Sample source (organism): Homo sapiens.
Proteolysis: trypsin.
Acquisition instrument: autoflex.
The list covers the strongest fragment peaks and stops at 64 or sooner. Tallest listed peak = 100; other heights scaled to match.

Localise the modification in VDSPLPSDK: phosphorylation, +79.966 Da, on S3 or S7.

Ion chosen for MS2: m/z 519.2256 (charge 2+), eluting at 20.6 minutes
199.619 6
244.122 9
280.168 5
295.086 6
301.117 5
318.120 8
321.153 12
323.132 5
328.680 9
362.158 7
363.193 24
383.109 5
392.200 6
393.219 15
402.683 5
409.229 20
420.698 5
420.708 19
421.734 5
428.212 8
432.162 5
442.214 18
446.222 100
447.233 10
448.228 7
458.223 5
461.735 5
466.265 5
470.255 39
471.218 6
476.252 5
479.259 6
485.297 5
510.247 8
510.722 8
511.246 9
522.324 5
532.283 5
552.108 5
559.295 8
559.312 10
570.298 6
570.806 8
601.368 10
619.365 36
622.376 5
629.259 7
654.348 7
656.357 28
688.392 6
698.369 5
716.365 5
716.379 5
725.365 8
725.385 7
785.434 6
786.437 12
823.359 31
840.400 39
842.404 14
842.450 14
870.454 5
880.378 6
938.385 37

Assigned site S3: VDS[Phospho]PLPSDK. y4 at 446.222, y5 at 559.312 and y6 at 656.357 will fit S3 but will not fit S7.

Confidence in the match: 0.99
Marked peaks:
y6(2+) 328.68
y7-98(2+) 363.19
y8-98(2+) 420.71
y4-18 428.21
y4 446.22
precursor-17(2+) 510.72
y5 559.31
y6 656.36
y7-98 725.39
y7 823.36
y8-98 840.40
y8 938.39